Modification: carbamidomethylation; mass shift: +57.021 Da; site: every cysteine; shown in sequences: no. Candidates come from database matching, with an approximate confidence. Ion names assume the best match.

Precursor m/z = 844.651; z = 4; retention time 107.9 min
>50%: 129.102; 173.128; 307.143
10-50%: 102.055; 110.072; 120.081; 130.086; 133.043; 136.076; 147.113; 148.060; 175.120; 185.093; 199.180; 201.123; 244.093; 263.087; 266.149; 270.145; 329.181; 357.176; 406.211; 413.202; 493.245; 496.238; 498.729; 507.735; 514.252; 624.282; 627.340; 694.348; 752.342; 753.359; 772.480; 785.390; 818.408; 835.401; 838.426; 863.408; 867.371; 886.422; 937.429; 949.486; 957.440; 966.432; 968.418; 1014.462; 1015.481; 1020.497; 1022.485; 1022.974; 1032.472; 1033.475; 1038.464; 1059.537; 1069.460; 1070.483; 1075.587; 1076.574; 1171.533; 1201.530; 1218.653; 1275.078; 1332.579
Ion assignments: y(1) +K at 147.113; y(2) +C at 307.143; y(3) +V at 406.211; y(4) +S at 493.245; y(5) +M at 624.282; y(6) +Q at 752.342; y(7) +N[Deamidated] at 867.371; y(8) +T at 968.418; y(9) +T at 1069.460; y(14)^2 at 785.390; y(16)^2 +SD at 886.422; y(17)^2 +C at 966.432; y(18)^2 +I at 1022.974; y(23)^2 at 1275.078; b(2) +SL at 201.123; y(1)-18 at 129.102; y(1)-17 at 130.086; y(18)-17^2 at 1014.462; a(2) at 173.128; internal PS at 185.093; internal N[Deamidated]Q at 244.093; internal PSVE at 413.202; internal PSVET at 514.252; internal PSVETL at 627.340; imm E at 102.055; imm C(cam) at 133.043
First choice: SLPSVETLGCTSVICSDKTGTLTTN[Deamidated]QMSVCK
Estimated probability: 0.95
Formula: C137H235N37O53S4; Bond coverage: 15 of 30; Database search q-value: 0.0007; Source protein: Sarcoplasmic/endoplasmic reticulum calcium ATPase 1 (Atp2a1, Q8R429); Location: 335-365; Observed mass: 3374.575 Da; Order taken from the database: S1-L2, P3-L8, G9-V13, S16-D17, K18-L22

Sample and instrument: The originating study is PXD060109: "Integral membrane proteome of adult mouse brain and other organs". Source species: Mus musculus. Sample details: genotype: wild type; material: skeletal muscle; extract: integral membrane fraction (carbonate-extracted); time: adult. Digestion enzyme: trypsin.